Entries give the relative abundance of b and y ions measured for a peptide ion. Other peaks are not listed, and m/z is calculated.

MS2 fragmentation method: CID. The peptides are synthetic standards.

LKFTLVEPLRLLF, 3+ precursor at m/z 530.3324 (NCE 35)
166.086	70	y1
242.186	30	b2
279.170	20	y2
351.731	80	b6++
379.750	929	y6++
416.252	410	b7++
444.271	60	y7++
464.779	20	b8++
490.302	10	b4
493.805	50	y8++
521.321	20	b9++
548.355	30	y4
599.371	30	b10++
603.386	60	b5
655.913	140	b11++
661.440	20	y5
674.405	50	y11++
702.455	160	b6
712.455	999	b12++
738.453	20	y12++
758.492	500	y6
831.497	280	b7
887.535	60	y7

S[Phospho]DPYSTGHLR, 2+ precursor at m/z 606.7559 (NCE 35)
283.033	10	b2
288.203	20	y2
417.217	30	y7++
425.262	20	y3
465.743	999	y8++
482.283	50	y4
523.257	100	y9++
543.149	40	b4
583.331	60	y5
670.363	100	y6
833.426	80	y7
925.309	10	b8
930.479	10	y8
1038.393	20	b9

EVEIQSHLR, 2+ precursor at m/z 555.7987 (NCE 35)
175.119	80	y1
229.118	80	b2
288.203	190	y2
320.680	20	y5++
358.161	200	b3
377.222	180	y6++
425.262	350	y3
441.743	519	y7++
471.245	70	b4
491.277	170	y8++
512.294	799	y4
599.304	40	b5
640.353	999	y5
686.336	20	b6
753.437	480	y6
823.394	60	b7
882.479	470	y7
936.479	110	b8

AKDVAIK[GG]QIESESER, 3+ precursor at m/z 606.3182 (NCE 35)
175.119	20	y1
200.139	50	b2
243.140	50	b5++
260.622	10	y4++
299.682	10	b6++
304.162	30	y2
315.166	70	b3
368.659	20	y6++
391.194	210	y3
414.235	130	b4
420.751	50	b7++
425.201	30	y7++
484.780	450	b8++
485.272	240	b5
489.230	50	y8++
520.236	150	y4
541.322	330	b9++
598.356	579	b6
610.299	30	y9++
649.359	60	b11++
666.841	170	y10++
702.360	290	y11++
713.880	50	b12++
736.311	999	y6
751.894	190	y12++
757.396	20	b13++
809.408	679	y13++
821.918	60	b14++
840.494	100	b7
849.395	360	y7
873.455	10	y14++
968.552	60	b8
977.453	140	y8
1081.636	20	b9
1219.591	20	y9